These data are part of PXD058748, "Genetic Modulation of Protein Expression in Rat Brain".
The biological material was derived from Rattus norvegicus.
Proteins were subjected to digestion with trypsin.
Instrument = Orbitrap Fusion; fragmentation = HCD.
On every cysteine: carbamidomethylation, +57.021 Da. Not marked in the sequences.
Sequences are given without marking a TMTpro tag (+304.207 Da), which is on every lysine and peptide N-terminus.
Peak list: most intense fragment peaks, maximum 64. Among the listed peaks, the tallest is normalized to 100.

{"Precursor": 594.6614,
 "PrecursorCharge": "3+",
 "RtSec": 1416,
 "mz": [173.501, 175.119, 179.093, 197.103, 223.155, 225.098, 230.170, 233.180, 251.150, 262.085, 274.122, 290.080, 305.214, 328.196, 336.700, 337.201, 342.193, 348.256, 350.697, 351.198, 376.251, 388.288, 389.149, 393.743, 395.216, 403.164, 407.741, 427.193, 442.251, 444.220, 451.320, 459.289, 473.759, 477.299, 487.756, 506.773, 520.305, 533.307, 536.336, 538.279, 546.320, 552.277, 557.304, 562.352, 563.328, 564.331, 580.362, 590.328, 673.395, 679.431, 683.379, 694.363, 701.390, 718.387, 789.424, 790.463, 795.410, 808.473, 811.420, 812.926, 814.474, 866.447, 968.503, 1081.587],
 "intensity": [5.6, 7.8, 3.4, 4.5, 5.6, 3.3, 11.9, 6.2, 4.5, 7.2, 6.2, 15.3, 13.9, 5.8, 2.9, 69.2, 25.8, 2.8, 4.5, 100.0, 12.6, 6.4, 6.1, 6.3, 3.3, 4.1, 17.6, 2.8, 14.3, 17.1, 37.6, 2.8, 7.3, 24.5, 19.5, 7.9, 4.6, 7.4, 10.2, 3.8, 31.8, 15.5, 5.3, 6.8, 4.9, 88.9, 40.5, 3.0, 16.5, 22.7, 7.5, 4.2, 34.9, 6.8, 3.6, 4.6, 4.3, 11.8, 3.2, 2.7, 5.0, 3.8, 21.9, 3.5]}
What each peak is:
y(1)	451.320
y(2)	580.362
y(3)	679.431
y(4)	808.473
y(5)	968.503
y(6)	1081.587
b(1)	376.251
b(2)	477.299
b(3)	564.331
b(4)	701.390
b(4)^2	351.198
b(5)	814.474
b(5)^2	407.741
b(6)^2	487.756
b(7)^2	552.277
y(2)-H2O	562.352
y(4)-H2O	790.463
b(2)-H2O	459.289
b(3)-H2O	546.320
b(4)-H2O	683.379
b(4)-H2O^2	342.193
a(1)	348.256
a(3)	536.336
a(4)	673.395
internal SH-CO	197.103
internal HI-CO	223.155
internal SH	225.098
internal HI	251.150
internal CE-CO	262.085
internal IC	274.122
internal CE	290.080
internal CEV	389.149
internal ICE	403.164
intact tag	305.214
Likeliest peptide: ATSHICEVEK
Probability correct: 99%
Runners-up: none
Mods: only the fixed ones; Elemental formula: C64[13C]14H130N16[15N]4O24S; Calculated mass: 1780.9639 Da; Error: -0.8 ppm; Explained intensity: 73%; From protein: CAP-Gly domain-containing linker protein 2 (Clip2, O55156); Residues: 386-395; Species: Rattus norvegicus; Order not shown by the fragments: none